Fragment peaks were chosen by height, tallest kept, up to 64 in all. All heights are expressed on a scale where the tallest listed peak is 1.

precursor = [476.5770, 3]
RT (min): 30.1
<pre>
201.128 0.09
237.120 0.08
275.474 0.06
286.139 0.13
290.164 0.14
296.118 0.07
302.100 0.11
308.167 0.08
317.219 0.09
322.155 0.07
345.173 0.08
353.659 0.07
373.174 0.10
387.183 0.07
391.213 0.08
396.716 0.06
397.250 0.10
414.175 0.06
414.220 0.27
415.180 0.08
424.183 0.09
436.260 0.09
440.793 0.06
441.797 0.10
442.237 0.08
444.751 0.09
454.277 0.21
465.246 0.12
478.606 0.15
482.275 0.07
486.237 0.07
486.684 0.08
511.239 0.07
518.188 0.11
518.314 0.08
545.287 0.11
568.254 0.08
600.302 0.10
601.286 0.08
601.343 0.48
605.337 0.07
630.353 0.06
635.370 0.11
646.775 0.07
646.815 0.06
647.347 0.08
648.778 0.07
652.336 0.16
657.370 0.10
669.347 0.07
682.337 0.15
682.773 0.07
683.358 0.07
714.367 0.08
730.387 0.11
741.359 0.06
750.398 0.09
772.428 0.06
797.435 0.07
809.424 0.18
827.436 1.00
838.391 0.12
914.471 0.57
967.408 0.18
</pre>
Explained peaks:
* 317.219 = y3
* 454.277 = y4
* 601.343 = y5
* 730.387 = y6
* 827.436 = y7
* 414.220 = y7++
* 914.471 = y8
* 600.302 = y11++
* 286.139 = b3
* 601.286 = b6
* 809.424 = y7-H2O
* 302.100 = internal EGD
* 373.174 = internal GDLS
* 414.175 = internal EFH
* 415.180 = internal EGDL
* 568.254 = internal PEFHG
Putative peptide: VEGDLSPEFHGLK (99%)
Calculated monoisotopic mass: 1426.7092 Da | Precursor error: -0.1 ppm | Matched intensity: 46% | Bonds covered: 8 of 12 | Source protein: Methyl-accepting chemotaxis protein (CCNA_02402, A0A0H3CAJ9) | Location: 206-218 | Organism: Caulobacter vibrioides | Observed mass: 1426.709 Da | Order not shown by the fragments: V1-E2, D4-L5, G11-K13

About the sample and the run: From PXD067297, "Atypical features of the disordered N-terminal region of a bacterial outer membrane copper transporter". The sample was obtained from Caulobacter vibrioides NA1000. Conditions of this sample: strain: NA1000; medium: PYE. Proteolysis was carried out with trypsin. Data acquired on timsTOF Pro.